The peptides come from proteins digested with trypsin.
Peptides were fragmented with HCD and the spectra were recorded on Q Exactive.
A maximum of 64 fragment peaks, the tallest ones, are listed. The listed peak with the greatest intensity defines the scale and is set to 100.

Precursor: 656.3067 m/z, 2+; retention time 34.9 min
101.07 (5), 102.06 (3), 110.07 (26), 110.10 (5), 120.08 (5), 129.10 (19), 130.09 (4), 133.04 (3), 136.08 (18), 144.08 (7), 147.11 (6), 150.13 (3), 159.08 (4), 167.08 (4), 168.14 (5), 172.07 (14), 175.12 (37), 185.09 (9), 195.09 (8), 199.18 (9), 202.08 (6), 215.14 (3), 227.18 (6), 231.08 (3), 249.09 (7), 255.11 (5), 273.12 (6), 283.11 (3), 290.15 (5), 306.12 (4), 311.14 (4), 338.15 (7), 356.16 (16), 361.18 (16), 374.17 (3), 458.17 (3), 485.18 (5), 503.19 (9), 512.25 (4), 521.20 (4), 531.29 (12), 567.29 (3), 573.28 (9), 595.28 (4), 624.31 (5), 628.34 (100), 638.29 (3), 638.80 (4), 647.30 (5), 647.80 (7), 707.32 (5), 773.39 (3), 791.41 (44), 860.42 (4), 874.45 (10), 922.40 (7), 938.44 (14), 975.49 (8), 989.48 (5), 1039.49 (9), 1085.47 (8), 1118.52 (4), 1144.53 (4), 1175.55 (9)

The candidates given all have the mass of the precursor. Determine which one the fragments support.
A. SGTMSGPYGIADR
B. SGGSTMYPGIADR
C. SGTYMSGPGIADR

SGGSTMYPGIADR (B).

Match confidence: 99%
Labelled peaks:
- 628.34: y6+
- 791.41: y7+
- 175.12: y1+
- 136.08: imm(Y)
- 361.18: y3+
- 531.29: y5+
- 503.19: b6-H2O+
- 647.80: precursor-H2O++ M+1
- 273.12: y2-NH3+
- 202.08: b3+
- 290.15: y2+
- 647.30: precursor-H2O++
- 521.20: b6+
- 512.25: y9++
- 773.39: y7-H2O+